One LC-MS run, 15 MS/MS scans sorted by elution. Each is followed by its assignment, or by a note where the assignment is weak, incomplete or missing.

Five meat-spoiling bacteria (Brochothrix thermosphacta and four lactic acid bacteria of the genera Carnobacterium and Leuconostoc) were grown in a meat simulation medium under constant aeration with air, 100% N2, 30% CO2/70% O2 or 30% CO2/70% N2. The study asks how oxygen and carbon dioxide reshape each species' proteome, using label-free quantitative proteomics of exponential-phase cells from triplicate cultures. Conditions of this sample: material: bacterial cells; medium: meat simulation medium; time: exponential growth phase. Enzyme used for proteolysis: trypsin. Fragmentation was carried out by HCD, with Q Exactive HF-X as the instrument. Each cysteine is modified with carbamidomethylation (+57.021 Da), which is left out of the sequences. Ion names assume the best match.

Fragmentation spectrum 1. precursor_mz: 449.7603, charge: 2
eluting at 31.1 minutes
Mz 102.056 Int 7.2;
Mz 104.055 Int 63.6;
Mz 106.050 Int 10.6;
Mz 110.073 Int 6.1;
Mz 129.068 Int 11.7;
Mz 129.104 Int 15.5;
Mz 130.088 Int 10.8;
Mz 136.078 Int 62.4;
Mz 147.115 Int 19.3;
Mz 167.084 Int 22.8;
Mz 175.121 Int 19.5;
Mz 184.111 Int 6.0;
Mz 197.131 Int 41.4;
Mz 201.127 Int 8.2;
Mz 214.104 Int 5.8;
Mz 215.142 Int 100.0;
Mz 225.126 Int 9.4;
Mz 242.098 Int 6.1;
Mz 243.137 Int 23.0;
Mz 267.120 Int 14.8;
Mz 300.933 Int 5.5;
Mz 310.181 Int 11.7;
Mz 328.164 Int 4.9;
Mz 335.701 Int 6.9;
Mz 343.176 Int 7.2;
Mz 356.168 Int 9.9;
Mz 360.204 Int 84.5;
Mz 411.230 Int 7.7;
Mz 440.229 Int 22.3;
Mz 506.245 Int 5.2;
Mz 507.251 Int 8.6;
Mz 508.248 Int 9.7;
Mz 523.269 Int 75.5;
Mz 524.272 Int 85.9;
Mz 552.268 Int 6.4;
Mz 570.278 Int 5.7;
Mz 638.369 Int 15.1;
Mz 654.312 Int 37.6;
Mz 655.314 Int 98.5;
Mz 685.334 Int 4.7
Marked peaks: 147.115 (y1 +K); 335.701 (y6^2); 130.088 (y1-17); 201.127 (a2); 110.073 (immonium H)
Match: DIHVISSK 35%

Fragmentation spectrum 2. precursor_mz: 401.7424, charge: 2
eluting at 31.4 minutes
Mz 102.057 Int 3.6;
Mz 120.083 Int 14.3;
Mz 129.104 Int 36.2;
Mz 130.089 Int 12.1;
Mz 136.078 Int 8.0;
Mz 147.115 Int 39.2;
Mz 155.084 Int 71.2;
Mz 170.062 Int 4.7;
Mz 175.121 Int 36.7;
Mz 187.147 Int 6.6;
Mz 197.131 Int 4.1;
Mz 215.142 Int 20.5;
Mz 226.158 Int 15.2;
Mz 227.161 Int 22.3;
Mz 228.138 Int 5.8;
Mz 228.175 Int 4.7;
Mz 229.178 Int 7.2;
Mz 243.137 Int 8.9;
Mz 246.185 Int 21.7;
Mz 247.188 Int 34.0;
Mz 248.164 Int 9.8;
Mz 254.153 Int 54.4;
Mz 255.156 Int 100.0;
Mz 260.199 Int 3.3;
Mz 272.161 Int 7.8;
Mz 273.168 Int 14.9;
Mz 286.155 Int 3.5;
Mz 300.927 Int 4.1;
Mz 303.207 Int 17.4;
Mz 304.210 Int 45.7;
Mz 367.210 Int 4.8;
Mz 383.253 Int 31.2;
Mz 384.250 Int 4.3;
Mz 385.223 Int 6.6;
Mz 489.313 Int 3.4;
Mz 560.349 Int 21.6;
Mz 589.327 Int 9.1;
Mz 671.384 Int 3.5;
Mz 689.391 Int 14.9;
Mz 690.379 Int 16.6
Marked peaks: 147.115 (y1 +K); 248.164 (y2 +T); 489.313 (y4 +QL); 560.349 (y5 +A); 689.391 (y6 +E); 243.137 (b2 +IE); 129.104 (y1-18); 130.089 (y1-17); 272.161 (y5-17^2); 671.384 (y6-18); 215.142 (a2); 102.057 (immonium E)
Match: IEAQLTK 60%; IEAAGLTK 30%
The fragments do not clearly separate these candidates.

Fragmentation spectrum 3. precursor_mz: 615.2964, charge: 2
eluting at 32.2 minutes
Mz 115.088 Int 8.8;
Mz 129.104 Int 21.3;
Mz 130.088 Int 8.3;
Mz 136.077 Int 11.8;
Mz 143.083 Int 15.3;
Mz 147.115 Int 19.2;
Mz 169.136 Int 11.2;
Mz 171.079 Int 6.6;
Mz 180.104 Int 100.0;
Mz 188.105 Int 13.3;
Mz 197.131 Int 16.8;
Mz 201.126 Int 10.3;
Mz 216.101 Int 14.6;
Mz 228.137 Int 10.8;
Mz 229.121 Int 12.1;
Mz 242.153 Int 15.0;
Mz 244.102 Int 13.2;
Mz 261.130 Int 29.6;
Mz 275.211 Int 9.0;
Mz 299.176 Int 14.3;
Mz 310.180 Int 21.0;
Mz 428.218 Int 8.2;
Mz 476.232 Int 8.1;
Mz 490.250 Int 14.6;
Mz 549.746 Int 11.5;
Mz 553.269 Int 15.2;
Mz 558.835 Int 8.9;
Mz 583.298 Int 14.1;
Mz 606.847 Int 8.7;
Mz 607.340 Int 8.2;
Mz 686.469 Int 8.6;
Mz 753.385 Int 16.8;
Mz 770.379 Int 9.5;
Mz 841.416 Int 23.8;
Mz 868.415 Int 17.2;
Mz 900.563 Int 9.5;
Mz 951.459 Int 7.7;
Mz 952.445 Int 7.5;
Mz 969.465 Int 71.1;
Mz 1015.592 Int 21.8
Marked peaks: nothing assigned
Match: no reliable match

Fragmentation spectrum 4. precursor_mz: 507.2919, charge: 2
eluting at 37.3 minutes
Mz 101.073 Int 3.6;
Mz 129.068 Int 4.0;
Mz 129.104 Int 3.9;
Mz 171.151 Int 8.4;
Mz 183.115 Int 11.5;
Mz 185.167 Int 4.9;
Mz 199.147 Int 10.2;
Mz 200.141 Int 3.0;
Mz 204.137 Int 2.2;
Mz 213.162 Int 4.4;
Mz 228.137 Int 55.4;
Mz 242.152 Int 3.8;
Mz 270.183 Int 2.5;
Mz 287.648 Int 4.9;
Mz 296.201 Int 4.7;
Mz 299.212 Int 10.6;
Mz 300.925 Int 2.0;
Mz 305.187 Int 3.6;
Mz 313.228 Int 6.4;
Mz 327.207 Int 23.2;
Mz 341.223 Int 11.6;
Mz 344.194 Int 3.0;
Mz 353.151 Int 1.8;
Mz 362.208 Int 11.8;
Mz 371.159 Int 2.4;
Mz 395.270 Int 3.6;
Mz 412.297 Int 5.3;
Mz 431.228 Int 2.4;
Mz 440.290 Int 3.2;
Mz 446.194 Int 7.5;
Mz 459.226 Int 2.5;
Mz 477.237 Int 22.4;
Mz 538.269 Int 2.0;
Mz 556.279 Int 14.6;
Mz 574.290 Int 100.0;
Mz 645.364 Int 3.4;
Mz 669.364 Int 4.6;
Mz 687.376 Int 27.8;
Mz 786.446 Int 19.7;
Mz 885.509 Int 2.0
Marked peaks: nothing assigned
Match: not identified

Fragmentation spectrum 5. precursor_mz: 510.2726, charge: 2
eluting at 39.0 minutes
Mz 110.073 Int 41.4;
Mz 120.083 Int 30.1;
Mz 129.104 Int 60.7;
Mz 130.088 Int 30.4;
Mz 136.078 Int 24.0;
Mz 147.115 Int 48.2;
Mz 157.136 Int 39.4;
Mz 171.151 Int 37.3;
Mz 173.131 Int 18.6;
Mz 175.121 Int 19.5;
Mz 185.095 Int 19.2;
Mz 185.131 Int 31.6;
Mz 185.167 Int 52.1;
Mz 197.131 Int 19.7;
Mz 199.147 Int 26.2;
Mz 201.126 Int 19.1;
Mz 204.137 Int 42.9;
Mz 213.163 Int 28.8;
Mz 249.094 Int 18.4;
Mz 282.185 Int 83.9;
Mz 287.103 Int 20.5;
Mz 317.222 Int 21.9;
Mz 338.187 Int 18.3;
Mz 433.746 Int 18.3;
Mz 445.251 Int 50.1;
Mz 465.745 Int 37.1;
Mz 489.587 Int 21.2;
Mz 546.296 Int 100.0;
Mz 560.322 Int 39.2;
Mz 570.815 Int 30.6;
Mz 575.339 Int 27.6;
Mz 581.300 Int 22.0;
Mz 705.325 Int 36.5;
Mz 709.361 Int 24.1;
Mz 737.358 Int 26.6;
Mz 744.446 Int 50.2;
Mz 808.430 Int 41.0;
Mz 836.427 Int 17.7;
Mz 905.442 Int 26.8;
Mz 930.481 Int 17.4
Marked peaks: nothing assigned
Match: unknown

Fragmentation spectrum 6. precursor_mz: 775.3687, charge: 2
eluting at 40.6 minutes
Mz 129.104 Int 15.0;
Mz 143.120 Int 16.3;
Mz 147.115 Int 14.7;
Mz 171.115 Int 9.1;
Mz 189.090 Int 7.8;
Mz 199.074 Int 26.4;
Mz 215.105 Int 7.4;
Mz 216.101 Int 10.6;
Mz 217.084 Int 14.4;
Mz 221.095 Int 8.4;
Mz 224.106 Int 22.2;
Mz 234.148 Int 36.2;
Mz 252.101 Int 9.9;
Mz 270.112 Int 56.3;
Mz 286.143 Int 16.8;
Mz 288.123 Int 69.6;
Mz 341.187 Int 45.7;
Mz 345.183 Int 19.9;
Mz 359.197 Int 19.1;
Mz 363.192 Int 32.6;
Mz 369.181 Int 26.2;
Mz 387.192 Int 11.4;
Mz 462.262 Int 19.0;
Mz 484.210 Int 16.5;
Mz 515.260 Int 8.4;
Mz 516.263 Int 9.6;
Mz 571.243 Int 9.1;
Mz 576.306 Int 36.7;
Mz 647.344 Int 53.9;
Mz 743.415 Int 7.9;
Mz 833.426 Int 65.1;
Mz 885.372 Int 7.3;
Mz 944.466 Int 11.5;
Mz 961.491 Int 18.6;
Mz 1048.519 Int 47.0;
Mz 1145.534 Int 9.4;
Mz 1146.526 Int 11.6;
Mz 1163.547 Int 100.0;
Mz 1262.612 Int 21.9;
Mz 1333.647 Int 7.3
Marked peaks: nothing assigned
Match: no peptide assigned

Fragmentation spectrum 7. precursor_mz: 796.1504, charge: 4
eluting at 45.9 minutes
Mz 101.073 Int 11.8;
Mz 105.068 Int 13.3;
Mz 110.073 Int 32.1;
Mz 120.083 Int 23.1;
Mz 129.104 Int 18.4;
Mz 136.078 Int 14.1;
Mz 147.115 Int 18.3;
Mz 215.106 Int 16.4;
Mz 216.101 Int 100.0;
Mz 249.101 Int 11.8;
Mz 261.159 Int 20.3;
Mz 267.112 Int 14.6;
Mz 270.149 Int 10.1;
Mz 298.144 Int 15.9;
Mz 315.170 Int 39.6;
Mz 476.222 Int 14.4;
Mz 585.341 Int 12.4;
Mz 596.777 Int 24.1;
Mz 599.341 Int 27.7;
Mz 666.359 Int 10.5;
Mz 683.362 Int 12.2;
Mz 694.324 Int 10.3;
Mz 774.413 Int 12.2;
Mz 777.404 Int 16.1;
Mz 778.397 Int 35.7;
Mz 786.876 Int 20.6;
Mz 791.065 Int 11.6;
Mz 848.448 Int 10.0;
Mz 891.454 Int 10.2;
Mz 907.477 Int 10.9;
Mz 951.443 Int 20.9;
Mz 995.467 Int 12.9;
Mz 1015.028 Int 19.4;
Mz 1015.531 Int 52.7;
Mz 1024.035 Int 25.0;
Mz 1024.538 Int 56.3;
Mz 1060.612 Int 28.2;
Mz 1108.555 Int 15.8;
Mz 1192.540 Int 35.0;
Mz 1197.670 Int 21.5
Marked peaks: nothing assigned
Match: none found

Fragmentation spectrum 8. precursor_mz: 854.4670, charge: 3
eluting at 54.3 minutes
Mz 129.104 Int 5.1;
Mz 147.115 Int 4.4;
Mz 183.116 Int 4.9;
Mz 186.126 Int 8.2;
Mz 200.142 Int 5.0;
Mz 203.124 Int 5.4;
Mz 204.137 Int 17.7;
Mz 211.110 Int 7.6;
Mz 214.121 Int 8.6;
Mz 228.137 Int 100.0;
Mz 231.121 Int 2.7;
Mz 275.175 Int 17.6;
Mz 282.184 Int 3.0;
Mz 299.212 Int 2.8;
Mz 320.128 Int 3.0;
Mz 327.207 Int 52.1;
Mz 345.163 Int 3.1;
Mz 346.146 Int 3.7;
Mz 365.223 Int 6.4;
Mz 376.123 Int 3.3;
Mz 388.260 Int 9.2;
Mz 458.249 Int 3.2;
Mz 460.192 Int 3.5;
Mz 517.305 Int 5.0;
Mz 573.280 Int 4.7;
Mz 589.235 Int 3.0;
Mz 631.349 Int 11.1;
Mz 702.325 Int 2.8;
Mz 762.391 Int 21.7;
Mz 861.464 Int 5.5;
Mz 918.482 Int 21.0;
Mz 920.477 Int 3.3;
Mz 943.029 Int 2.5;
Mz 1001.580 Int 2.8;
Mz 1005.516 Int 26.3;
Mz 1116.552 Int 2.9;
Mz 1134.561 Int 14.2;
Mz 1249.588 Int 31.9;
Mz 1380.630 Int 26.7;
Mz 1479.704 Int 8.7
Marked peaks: nothing assigned
Match: not identified

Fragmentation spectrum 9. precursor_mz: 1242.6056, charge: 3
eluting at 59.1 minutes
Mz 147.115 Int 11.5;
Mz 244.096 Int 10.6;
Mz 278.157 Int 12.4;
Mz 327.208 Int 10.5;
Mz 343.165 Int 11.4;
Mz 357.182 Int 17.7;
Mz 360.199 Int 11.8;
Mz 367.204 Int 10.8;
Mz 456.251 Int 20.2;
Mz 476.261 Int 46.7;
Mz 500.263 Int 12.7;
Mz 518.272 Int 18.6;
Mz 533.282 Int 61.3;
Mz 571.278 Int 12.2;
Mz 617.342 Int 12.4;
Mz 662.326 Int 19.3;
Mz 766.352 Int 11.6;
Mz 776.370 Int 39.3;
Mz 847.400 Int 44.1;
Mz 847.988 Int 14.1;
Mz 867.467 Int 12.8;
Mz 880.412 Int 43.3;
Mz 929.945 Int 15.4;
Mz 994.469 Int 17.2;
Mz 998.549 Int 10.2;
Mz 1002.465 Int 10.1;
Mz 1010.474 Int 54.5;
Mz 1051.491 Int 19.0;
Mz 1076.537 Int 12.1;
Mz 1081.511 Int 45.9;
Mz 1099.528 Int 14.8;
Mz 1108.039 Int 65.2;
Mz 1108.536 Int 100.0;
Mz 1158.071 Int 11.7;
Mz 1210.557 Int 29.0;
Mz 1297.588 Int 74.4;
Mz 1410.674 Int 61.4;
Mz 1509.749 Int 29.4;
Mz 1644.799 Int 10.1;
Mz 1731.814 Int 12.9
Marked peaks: nothing assigned
Match: unassigned

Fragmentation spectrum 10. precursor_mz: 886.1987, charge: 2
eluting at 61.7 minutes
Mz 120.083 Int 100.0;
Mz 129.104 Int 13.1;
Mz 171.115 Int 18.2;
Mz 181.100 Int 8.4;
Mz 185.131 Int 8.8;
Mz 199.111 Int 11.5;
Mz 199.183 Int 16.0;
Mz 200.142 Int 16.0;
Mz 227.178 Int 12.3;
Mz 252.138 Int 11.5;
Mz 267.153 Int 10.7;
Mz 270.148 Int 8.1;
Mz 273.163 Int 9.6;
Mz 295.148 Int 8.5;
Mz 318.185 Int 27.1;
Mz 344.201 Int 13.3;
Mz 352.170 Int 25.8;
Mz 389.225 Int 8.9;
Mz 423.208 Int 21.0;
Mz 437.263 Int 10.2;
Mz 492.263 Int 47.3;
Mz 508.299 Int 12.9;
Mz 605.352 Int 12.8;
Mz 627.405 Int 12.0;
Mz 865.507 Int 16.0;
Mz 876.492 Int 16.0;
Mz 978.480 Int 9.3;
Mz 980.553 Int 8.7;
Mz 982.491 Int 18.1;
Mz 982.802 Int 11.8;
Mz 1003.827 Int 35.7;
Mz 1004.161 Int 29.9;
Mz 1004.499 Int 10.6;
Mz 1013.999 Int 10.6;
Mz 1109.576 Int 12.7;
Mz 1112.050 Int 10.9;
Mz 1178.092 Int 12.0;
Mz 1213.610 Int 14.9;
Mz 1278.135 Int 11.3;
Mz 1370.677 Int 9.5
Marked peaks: nothing assigned
Match: no peptide assigned

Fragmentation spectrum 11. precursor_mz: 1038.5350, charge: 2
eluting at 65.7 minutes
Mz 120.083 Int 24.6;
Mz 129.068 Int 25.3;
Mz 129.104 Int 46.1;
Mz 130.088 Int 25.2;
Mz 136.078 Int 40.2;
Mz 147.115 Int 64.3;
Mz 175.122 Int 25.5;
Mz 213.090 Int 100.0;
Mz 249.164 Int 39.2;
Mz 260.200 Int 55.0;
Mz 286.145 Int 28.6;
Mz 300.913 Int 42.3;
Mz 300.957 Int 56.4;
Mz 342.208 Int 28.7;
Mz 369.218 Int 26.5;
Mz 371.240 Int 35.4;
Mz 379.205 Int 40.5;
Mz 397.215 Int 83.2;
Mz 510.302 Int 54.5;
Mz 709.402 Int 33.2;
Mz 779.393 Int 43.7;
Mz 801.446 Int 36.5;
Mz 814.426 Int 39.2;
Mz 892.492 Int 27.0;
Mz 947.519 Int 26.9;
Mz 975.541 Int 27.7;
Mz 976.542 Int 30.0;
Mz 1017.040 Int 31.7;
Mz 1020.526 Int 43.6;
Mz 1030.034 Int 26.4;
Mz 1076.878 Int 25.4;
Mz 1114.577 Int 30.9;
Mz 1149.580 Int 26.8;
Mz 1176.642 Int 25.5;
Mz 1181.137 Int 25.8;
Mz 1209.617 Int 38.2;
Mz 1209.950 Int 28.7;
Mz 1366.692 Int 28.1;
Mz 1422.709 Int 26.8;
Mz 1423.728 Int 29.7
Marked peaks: nothing assigned
Match: no confident match

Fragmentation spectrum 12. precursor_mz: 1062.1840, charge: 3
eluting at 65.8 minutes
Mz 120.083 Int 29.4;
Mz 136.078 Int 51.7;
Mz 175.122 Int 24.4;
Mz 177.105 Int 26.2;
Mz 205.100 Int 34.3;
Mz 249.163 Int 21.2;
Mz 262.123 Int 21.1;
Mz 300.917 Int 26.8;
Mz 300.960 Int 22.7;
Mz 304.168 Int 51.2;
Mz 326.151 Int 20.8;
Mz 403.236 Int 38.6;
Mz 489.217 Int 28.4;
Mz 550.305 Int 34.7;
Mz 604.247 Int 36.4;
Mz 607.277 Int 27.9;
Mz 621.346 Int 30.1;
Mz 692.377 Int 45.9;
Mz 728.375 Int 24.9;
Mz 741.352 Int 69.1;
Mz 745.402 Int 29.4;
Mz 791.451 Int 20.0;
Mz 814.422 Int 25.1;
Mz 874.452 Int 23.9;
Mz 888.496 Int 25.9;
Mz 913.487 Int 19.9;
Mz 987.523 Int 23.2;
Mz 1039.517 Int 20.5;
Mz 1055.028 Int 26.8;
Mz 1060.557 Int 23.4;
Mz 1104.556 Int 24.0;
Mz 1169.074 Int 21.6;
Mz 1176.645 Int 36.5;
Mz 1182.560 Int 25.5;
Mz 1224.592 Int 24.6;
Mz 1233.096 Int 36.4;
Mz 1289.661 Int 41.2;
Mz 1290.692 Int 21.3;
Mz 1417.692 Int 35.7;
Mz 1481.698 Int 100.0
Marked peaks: 175.122 (y1 +R); 550.305 (y4 +FVE); 621.346 (y5 +A); 692.377 (y6 +A); 791.451 (y7 +V); 1182.560 (y10 +DEM[Oxidation]); 1481.698 (y13 +PAM); 741.352 (y13^2); 205.100 (b2 +GF); 304.168 (b3 +V); 403.236 (b4 +V); 745.402 (b7 +DNI); 874.452 (b8 +E); 987.523 (b9 +I); 1417.692 (y13-64); 728.375 (b7-17); 177.105 (a2); 326.151 (PNN internal); 489.217 (PNNY internal); 120.083 (immonium F); 136.078 (immonium Y)
Match: GFVVDNIEIIDPNNYPAMDEM[Oxidation]VAAFVER 90%
Modifications: oxidation on M21
Formula: C141H214N34O46S2
Bond coverage: 13 of 27
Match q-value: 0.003
Organism: Carnobacterium maltaromaticum

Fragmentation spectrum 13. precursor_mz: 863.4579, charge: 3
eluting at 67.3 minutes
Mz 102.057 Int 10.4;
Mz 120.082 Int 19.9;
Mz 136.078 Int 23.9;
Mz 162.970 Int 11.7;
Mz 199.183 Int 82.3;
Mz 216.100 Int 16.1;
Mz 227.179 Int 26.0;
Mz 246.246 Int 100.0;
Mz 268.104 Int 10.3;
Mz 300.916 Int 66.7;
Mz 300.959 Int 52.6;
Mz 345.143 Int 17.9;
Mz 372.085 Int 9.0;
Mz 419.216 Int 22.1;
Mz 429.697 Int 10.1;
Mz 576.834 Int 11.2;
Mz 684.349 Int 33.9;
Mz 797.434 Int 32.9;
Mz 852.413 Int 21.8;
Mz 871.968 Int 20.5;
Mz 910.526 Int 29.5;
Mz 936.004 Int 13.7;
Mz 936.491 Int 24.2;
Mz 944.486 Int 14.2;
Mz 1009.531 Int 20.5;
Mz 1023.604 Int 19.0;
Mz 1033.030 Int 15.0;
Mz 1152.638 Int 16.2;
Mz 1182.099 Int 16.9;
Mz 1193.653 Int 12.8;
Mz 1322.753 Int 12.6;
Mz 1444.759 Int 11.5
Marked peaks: 684.349 (y6); 797.434 (y7 +I); 910.526 (y8 +L); 1023.604 (y9 +L); 1152.638 (y10 +E); 576.834 (y10^2); 1322.753 (y12 +AV); 871.968 (y16^2); 936.004 (y17^2 +Q); 1009.531 (y18^2 +F); 227.179 (b2 +LI); 199.183 (a2); 216.100 (TN internal); 345.143 (TNE internal); 102.057 (immonium E); 120.082 (immonium F); 136.078 (immonium Y)
Match: LITNEFQGAYEAVELLINQGHTK 90%
Modifications: none
Formula: C116H182N30O37
Bond coverage: 10 of 22
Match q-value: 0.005
Organism: Carnobacterium maltaromaticum

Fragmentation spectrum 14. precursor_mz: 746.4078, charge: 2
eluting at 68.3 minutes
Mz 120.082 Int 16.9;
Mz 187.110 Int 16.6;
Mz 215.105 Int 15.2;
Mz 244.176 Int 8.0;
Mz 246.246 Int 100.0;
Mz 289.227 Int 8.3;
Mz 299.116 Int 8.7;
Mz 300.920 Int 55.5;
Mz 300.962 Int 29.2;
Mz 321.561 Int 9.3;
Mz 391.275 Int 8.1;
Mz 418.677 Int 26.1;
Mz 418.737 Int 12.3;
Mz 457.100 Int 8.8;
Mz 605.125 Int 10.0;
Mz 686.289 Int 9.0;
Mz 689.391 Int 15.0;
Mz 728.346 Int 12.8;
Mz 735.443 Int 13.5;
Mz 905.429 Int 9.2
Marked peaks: nothing assigned
Match: no reliable match

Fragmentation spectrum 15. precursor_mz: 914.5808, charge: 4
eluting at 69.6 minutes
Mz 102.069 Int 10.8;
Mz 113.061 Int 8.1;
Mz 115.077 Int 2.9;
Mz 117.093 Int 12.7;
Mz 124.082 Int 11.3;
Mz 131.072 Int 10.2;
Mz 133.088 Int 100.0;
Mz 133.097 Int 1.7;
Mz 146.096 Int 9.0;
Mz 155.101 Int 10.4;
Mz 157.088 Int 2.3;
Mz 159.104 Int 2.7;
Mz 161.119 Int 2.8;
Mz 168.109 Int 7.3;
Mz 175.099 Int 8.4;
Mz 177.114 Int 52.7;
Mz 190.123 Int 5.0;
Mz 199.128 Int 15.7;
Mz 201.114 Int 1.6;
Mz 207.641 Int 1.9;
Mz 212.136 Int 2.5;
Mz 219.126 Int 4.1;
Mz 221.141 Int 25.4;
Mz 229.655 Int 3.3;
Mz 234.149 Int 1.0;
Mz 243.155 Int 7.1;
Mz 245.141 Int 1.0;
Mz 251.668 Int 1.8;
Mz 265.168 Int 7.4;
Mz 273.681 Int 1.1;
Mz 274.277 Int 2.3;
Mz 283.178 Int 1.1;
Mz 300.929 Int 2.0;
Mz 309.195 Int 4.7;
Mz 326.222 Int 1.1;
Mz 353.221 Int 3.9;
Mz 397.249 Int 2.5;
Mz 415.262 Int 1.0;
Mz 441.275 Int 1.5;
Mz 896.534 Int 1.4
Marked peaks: nothing assigned
Match: unidentified